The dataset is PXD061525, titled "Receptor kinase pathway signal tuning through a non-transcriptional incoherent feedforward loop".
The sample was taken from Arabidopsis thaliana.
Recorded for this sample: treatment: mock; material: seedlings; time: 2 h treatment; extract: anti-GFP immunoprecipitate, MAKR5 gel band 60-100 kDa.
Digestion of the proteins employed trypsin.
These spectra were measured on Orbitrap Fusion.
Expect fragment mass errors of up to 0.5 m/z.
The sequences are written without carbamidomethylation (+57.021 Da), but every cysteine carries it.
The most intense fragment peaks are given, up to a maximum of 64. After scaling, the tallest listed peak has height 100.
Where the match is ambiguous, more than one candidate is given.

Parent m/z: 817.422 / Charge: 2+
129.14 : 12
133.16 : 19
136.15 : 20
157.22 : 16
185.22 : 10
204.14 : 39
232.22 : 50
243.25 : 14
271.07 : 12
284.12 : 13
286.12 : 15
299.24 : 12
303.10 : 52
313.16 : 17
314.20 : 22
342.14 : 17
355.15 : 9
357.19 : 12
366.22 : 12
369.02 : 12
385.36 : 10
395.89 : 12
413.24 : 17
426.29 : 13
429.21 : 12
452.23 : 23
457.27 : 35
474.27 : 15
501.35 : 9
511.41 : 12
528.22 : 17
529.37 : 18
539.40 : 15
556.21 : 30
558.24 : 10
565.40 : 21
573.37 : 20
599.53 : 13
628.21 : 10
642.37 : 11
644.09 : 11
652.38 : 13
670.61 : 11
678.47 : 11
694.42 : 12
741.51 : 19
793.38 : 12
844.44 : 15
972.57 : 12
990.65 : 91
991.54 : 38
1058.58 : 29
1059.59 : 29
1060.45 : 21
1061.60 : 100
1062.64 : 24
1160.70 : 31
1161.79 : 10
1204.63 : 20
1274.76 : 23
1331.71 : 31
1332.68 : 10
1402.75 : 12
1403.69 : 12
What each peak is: y1-H2O at 129.14, a1 at 133.16, a2 at 204.14, b2 at 232.22, b3 at 303.10, b4-H2O at 342.14, y4 at 452.23, b5-NH3 at 457.27, b5 at 474.27, b6-NH3 at 556.21, y5 at 565.40, b6 at 573.37, b7 at 644.09, y6 at 678.47, b8 at 741.51, y9-H2O at 972.57, y9 at 990.65, y9 M+1 at 991.54, y10 at 1061.60, y10 M+1 at 1062.64, y11 at 1160.70, y11 M+1 at 1161.79, y12 at 1274.76, y13 at 1331.71, y13 M+1 at 1332.68, y14 at 1402.75, y14 M+1 at 1403.69
Putative peptide: CAAGNVAPSQLLSFAK [99%]
PTMs: only the fixed ones; Molecular formula: C71H116N20O22S; Calculated mass: 1632.8294 Da; Intensity explained: 59%; Backbone bonds with an ion: 10 of 15; Precursor neutral mass: 1632.829 Da